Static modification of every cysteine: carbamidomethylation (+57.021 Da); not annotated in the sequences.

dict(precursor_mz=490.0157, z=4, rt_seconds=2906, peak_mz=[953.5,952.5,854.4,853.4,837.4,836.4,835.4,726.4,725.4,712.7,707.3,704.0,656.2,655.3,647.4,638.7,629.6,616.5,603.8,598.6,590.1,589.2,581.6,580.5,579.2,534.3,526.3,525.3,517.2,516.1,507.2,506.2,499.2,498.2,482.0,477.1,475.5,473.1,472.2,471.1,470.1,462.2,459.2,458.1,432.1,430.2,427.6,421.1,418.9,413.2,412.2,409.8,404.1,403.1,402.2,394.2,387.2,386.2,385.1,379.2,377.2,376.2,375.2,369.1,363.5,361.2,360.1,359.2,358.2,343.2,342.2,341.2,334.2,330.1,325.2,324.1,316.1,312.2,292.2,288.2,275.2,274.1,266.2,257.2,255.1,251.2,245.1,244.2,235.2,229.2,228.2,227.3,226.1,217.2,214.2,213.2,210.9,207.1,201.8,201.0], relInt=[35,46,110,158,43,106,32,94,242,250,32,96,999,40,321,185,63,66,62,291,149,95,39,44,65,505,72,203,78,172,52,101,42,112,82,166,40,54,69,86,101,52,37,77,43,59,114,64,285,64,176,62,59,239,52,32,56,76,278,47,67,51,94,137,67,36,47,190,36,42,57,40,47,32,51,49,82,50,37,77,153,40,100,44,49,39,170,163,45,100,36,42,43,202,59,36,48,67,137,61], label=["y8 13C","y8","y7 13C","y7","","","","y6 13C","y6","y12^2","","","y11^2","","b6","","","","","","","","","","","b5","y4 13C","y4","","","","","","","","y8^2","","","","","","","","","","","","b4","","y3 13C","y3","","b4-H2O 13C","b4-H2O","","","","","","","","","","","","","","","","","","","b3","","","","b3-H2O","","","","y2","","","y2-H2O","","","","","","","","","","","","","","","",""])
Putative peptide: EGFSLLDENVQSILHKK (very high, 99%)
Mods: none | Elemental formula: C87H141N23O28 | Calculated monoisotopic mass: 1956.0316 Da | Error: +1.0 ppm | Protein match: Probable nicotinate-nucleotide pyrophosphorylase [carboxylating] (nadC, P39666) | Position in protein: 54-70 | Protein's organism: Bacillus subtilis

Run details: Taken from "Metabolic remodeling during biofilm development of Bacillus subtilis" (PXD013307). Material from Bacillus subtilis subsp. subtilis NCIB 3610 = ATCC 6051 = DSM 10 was analysed. Conditions of this sample: strain: NCIB 3610; material: pellicle biofilm cells; time: 28 h. The proteins were cleaved with trypsin. The fragments were produced by HCD. Low-resolution MS/MS; allow 0.5 m/z on fragment masses.